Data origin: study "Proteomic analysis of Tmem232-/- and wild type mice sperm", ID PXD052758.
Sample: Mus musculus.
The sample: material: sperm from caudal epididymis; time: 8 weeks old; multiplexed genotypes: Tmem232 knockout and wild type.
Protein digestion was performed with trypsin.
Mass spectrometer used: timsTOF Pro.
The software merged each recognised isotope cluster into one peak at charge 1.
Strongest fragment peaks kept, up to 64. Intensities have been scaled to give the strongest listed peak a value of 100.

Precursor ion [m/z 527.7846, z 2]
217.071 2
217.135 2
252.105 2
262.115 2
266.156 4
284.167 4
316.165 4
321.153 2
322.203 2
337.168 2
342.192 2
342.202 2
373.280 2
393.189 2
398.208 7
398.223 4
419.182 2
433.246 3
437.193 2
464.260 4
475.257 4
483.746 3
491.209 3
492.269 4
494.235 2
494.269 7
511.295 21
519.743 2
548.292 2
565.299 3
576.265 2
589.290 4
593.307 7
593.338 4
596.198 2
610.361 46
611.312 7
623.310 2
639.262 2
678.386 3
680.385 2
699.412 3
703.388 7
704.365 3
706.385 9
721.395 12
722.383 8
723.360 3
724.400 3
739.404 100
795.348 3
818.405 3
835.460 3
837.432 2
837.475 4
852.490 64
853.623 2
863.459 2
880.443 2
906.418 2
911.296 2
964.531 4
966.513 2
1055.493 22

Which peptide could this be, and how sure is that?
AMIEVINHK
Estimated probability: 99%

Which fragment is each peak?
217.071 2 ?
217.135 2 ?
252.105 2 internal NH
262.115 2 ?
266.156 4 ?
284.167 4 y2
316.165 4 b3
321.153 2 ?
322.203 2 ?
337.168 2 ?
342.192 2 ?
342.202 2 internal IEV
373.280 2 ?
393.189 2 ?
398.208 7 y3
398.223 4 ?
419.182 2 ?
433.246 3 ?
437.193 2 ?
464.260 4 internal VINH
475.257 4 ?
483.746 3 y8-NH3²⁺
491.209 3 ?
492.269 4 y8²⁺
494.235 2 ?
494.269 7 y4-NH3
511.295 21 y4
519.743 2 ?
548.292 2 ?
565.299 3 ?
576.265 2 ?
589.290 4 ?
593.307 7 ?
593.338 4 y5-NH3
596.198 2 ?
610.361 46 y5
611.312 7 ?
623.310 2 ?
639.262 2 ?
678.386 3 ?
680.385 2 ?
699.412 3 ?
703.388 7 ?
704.365 3 ?
706.385 9 ?
721.395 12 y6-H2O
722.383 8 y6-NH3
723.360 3 ?
724.400 3 ?
739.404 100 y6
795.348 3 ?
818.405 3 ?
835.460 3 y7-NH3
837.432 2 ?
837.475 4 ?
852.490 64 y7
853.623 2 ?
863.459 2 ?
880.443 2 ?
906.418 2 ?
911.296 2 ?
964.531 4 ?
966.513 2 y8-NH3
1055.493 22 ?

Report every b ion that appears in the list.
b3.